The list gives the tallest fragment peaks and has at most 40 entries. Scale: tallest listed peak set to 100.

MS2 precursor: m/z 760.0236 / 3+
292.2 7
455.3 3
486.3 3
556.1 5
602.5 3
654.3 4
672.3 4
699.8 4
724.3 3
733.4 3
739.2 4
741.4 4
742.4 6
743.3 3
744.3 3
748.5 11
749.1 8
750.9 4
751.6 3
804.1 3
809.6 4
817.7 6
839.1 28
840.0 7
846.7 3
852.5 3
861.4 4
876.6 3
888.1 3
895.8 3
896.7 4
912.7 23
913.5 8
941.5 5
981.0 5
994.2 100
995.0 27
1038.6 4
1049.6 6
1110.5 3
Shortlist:
1. YQYFPDYTIDYWHPLEK | 90%
Modifications: none; Chemical formula: C112H144N22O30; Calculated monoisotopic mass: 2277.0419 Da; Error: +3.1 ppm; Intensity explained: 51%; Bond coverage: 5 of 16; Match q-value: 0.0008; Neutral mass: 2277.049 Da; Order not fixed by the main ion series: Y1-Q2, P5-Y11, W12-H13, P14-K17
Explained peaks: 292.2 b_2 | 455.3 b_3 | 486.3 y_4 | 602.5 b_4 | 809.6 y_6 | 839.1 y_13^2+ | 912.7 y_14^2+ | 994.2 y_15^2+

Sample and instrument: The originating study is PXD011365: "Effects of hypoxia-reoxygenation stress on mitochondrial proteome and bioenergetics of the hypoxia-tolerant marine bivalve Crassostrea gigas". The biological source of the sample is Magallana gigas. The study asks how hypoxia-reoxygenation stress changes mitochondrial function and the mitochondrial proteome and phosphoproteome of the hypoxia-tolerant Pacific oyster. Gill mitochondria from oysters exposed to normoxia (control), 24 h hypoxia, or hypoxia followed by 1 h reoxygenation were analysed. Total mitochondrial proteome (n=3 per condition) and phosphoprotein-enriched fractions (n=5 per condition) were measured. Sample details: material: gill mitochondria; extract: phosphoprotein-enriched mitochondrial proteins. The digest was prepared with trypsin. Fragment masses are of low resolution, good to about 0.5 m/z.